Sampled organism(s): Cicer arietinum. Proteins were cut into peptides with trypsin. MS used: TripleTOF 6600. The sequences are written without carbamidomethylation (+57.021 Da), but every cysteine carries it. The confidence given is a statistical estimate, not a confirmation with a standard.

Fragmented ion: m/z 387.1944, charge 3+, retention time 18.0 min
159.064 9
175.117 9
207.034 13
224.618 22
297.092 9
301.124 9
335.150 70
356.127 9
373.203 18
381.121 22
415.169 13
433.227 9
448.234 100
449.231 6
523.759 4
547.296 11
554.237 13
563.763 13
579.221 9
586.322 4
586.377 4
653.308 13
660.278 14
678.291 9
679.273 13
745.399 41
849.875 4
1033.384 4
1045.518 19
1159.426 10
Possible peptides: {"NYHPTVICR": 0.99}
PTMs: only the fixed ones
Theoretical neutral mass: 1158.5604 Da
Error: +0.8 ppm
Cleavages seen: 6 of 8
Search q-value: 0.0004
Source protein: T-complex protein 1 subunit gamma (LOC101511617, A0A1S2Z036)
Residues: 114-122
Neutral mass: 1158.561 Da
Order not fixed by the main ion series: Y2-H3, P4-T5
Interpreted peaks:
159.064 9 ?
175.117 9 y1
207.034 13 ?
224.618 22 y3^2
297.092 9 ?
301.124 9 ?
335.150 70 y2
356.127 9 ?
373.203 18 y6^2
381.121 22 ?
415.169 13 b3
433.227 9 y7-NH3^2
448.234 100 y3
449.231 6 ?
523.759 4 ?
547.296 11 y4
554.237 13 ?
563.763 13 ?
579.221 9 ?
586.322 4 ?
586.377 4 ?
653.308 13 ?
660.278 14 ?
678.291 9 ?
679.273 13 ?
745.399 41 y6
849.875 4 ?
1033.384 4 ?
1045.518 19 y8
1159.426 10 ?